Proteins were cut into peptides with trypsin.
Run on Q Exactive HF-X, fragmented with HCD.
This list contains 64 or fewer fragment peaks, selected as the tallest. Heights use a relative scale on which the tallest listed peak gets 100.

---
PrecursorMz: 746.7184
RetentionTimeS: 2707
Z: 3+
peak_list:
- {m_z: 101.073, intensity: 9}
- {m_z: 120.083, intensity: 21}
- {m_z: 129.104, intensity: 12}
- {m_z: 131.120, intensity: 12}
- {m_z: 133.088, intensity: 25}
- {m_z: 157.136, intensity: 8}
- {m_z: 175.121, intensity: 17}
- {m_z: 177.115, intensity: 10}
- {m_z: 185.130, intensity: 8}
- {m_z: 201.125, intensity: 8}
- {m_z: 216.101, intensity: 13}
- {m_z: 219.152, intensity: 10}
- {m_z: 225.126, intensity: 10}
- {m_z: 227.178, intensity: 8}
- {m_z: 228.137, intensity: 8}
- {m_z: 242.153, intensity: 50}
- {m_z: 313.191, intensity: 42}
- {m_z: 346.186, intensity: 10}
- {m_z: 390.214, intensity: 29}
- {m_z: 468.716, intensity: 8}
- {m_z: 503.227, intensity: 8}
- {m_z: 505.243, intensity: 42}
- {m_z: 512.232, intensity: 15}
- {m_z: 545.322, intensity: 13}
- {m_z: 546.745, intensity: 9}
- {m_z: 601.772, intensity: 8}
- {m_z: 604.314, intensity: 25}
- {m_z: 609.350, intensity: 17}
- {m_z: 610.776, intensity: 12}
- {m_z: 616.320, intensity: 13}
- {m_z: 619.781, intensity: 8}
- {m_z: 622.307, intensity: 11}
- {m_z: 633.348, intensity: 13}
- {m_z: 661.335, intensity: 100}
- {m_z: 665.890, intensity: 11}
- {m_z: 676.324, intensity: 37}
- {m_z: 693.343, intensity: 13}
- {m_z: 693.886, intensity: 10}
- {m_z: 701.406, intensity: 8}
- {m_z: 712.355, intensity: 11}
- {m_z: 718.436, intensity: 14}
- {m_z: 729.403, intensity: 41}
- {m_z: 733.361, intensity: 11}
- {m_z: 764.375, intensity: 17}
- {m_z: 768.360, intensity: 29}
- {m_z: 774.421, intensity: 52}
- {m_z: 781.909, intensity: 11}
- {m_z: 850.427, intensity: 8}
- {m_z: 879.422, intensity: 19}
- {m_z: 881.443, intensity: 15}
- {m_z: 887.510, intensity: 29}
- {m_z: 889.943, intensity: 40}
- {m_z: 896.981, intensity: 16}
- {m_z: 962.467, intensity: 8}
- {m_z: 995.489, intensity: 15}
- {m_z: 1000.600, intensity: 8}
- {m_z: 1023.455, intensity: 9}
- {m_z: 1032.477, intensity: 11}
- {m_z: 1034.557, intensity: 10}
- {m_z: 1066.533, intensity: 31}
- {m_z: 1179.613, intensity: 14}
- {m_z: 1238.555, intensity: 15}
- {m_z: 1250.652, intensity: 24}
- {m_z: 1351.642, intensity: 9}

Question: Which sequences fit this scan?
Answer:
1) HLNEQAADGSSQLLLGVN[+0.9840]GSAR (firm)

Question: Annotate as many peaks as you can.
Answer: y1 (175.12); y4 (390.21); y5 (505.24); y6 (604.31); y7 (661.34); y8 (774.42); y9 (887.51); y10 (1000.60); b5 (622.31); b6 (693.34); b7 (764.38); b9 2+ (468.72); b10 (1023.46); b10 2+ (512.23); b12 (1238.56); b12 2+ (619.78); b13 (1351.64); b13 2+ (676.32); b10-H2O 2+ (503.23); b11-H2O 2+ (546.75); b12-H2O 2+ (610.78); internal GSA (216.10); Imm-Q (101.07)

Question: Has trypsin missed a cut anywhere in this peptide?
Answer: Zero.